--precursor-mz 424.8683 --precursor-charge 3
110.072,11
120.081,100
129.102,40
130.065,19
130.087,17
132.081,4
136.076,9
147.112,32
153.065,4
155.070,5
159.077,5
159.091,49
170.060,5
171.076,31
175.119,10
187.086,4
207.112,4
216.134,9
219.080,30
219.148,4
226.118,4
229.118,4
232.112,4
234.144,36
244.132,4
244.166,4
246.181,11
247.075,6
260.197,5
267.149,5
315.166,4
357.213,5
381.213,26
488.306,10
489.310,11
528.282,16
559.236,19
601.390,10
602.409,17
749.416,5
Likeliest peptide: KDAEDWFFSK (0.99)
Chemical formula: C60H81N13O18
Calculated mass: 1271.5823 Da
Cleavages seen: 7 of 9
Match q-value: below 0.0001
From protein: Keratin, type I cytoskeletal 17 (KRT17, Q04695)
Taxon: Homo sapiens
Neutral mass: 1271.583 Da
Residues whose order the peaks leave open: K1-D2, E4-D5
Assigned peaks: 147.112 y1 | 234.144 y2 | 381.213 y3 | 528.282 y4 | 244.132 b2 | 315.166 b3 | 559.236 b5 | 129.102 y1-H2O | 130.087 y1-NH3 | 226.118 b2-H2O | 216.134 a2 | 120.081 Imm-F | 159.091 Imm-W

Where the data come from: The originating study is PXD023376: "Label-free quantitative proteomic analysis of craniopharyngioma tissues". Sample: Homo sapiens. Sample details: material: tumor tissue; clinical group: adamantinomatous craniopharyngioma. Enzymatic digestion was performed using trypsin. Run on Q Exactive Plus, fragmented with HCD.